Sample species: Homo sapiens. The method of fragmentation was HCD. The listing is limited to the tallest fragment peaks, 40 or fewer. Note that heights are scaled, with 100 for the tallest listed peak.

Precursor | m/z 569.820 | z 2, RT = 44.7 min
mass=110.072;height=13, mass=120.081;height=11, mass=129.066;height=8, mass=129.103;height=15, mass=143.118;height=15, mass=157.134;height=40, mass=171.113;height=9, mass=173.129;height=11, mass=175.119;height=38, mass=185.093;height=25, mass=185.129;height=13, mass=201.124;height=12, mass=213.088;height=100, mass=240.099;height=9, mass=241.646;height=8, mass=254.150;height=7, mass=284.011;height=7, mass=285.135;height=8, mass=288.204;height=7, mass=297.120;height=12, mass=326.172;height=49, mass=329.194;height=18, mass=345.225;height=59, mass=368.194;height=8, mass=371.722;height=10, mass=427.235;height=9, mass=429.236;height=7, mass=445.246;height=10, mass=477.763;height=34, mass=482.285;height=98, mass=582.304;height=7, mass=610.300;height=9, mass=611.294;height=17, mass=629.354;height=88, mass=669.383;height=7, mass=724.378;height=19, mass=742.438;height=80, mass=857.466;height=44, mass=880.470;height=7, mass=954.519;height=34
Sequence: LAPDLFHGLR
Conf.: 90%
Theoretical neutral mass: 1137.6295 Da | Source protein: Leucine-rich repeat transmembrane neuronal protein 1 (LRRTM1, Q86UE6) | Residues: 152-161 | Species: Homo sapiens | Neutral mass: 1137.625 Da | Stretches of unproven order: L1-A2
Annotated peaks: 175.119: y1; 288.204: y2; 345.225: y3; 482.285: y4; 629.354: y5; 742.438: y6; 371.722: y6++; 857.466: y7; 429.236: y7++; 954.519: y8; 477.763: y8++; 185.129: b2; 157.134: a2; 143.118: internal GL-CO; 171.113: internal GL; 185.093: internal PD-CO; 213.088: internal PD; 285.135: internal FH; 326.172: internal PDL; 610.300: internal PDLFH; 110.072: imm H; 120.081: imm F